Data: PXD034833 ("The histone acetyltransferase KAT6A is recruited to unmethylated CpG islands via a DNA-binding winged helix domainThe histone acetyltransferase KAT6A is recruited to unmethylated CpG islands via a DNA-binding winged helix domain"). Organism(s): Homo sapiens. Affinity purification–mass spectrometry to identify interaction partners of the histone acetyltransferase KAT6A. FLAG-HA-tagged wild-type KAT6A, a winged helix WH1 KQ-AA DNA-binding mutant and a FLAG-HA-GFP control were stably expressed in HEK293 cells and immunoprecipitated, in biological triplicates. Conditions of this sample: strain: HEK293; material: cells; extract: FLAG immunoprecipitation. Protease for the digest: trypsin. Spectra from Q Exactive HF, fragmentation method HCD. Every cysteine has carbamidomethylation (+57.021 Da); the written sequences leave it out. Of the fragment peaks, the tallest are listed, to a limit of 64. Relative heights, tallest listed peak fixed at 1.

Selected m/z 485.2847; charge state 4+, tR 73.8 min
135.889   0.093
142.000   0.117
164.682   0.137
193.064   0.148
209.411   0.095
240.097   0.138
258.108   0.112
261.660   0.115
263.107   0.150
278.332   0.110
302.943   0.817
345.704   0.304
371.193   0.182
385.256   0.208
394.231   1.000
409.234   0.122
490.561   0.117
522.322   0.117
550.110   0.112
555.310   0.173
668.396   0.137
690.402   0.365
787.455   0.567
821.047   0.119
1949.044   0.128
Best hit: LALEQLLEQLPPAHPLR - high, 90%
Modifications: none | Theoretical neutral mass: 1937.1098 Da | Precursor mass error: -0.1 ppm | Bonds covered: 6 of 16 | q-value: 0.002 | Measured neutral mass: 1937.110 Da
Ions assigned: {"y(3)": 385.256, "y(4)²⁺": 261.660, "y(6)": 690.402, "y(6)²⁺": 345.704, "y(7)": 787.455, "y(7)²⁺": 394.231, "b(5)": 555.310, "b(6)": 668.396, "int(EQ-H2O)": 240.097, "int(EQ)": 258.108, "int(LEQ)": 371.193}